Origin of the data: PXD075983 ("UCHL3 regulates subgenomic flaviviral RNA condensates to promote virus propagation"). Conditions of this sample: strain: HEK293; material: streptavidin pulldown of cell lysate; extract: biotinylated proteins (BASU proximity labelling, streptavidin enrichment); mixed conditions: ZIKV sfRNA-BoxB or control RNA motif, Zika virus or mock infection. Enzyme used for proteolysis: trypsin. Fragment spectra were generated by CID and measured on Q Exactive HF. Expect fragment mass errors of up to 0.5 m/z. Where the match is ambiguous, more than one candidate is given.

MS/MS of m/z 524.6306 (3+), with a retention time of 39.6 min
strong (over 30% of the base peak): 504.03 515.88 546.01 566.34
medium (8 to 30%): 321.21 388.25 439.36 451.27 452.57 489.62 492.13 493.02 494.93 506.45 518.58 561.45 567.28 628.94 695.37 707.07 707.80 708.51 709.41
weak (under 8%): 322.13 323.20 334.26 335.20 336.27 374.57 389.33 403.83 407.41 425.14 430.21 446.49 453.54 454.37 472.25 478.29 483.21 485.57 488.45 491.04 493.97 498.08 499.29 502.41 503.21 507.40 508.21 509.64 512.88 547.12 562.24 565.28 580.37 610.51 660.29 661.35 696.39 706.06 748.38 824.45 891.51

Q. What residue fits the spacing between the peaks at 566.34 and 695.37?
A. A gap of 129.03 fits glutamate (E), residue mass 129.04.

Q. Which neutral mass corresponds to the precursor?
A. Neutral mass: 1570.870 Da; formula: (m/z − 1.00728) × 3.

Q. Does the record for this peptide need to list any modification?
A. Yes, the peptide is modified: a TMTpro tag on K4 and a TMTpro tag on K8.

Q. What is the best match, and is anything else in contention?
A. TDVK(tmtpro)EEDK(tmtpro)
Confidence: good
Alternatives: -

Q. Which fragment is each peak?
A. 566.34 [y_2+], 504.03 [b_6++], 451.27 [y_1+], 628.94 [y_5++], 695.37 [y_3+], 561.45 [b_7++], 494.93 [b_6-H2O++], 439.36 [b_5++], 518.58 [precursor-H2O+++], 567.28 [y_2+ isotope], 824.45 [y_4+], 748.38 [b_4+], 696.39 [y_3+ isotope]